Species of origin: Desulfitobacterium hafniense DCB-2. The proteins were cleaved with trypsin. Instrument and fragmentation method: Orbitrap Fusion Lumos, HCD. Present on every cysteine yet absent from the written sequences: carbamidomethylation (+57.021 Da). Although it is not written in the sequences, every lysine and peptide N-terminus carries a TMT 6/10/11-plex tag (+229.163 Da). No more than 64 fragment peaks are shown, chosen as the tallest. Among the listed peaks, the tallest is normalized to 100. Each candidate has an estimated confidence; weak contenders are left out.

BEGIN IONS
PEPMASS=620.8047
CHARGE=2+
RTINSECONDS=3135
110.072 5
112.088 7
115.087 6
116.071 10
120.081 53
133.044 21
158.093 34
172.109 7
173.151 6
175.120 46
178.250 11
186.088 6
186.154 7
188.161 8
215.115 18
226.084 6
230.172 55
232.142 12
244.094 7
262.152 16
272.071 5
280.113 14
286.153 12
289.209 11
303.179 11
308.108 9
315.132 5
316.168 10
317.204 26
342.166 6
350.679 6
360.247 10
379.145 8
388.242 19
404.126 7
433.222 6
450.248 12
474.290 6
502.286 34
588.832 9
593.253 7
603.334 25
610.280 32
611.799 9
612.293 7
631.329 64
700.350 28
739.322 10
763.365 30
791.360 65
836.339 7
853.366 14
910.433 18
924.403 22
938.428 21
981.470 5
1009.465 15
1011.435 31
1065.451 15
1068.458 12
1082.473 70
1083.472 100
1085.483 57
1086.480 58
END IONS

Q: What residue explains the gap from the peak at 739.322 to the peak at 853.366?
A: Difference 114.044, in line with asparagine (N) (residue mass 114.043).

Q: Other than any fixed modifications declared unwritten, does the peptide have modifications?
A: No modification to report.

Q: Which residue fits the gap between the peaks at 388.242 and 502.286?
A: The gap equals 114.044 and corresponds to asparagine (N), which has a residue mass of 114.043.

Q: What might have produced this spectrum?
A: SANECFAGR
How sure: firm, 99%
Not ruled out: -

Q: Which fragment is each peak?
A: [(791.360, "b(5)"), (631.329, "b(4)"), (230.172, "cleaved tag"), (120.081, "imm(F)"), (175.120, "y(1)"), (158.093, "y(1)-17"), (502.286, "b(3)"), (610.280, "y(5)"), (763.365, "a(5)"), (317.204, "b(1)"), (603.334, "a(4)"), (924.403, "y(8)"), (133.044, "imm(C(cam))"), (938.428, "b(6)"), (388.242, "b(2)"), (215.115, "y(2)-17"), (910.433, "a(6)"), (1009.465, "b(7)"), (853.366, "y(7)"), (280.113, "internal CF-28"), (286.153, "y(3)-17"), (232.142, "y(2)"), (450.248, "y(4)"), (289.209, "a(1)"), (303.179, "y(3)"), (739.322, "y(6)"), (360.247, "a(2)"), (308.108, "internal CF"), (611.799, "prec-18^2"), (379.145, "internal CFA"), (836.339, "y(7)-17"), (244.094, "internal NE"), (612.293, "prec-17^2"), (112.088, "imm(R-17)"), (404.126, "internal NEC"), (593.253, "y(5)-17"), (474.290, "a(3)"), (433.222, "y(4)-17"), (186.088, "internal AN"), (226.084, "internal NE-18"), (315.132, "internal ANE"), (981.470, "a(7)")]

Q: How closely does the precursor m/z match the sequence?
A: From the calculated m/z, 620.8007, an error of +6.4 ppm follows.

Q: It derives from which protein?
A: Zinc finger CDGSH-type domain protein (Dhaf_0591, B8FV11), residues 138 to 146.

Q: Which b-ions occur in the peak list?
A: b1, b2, b3, b4, b5, b6 and b7.

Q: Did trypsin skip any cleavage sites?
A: None were missed.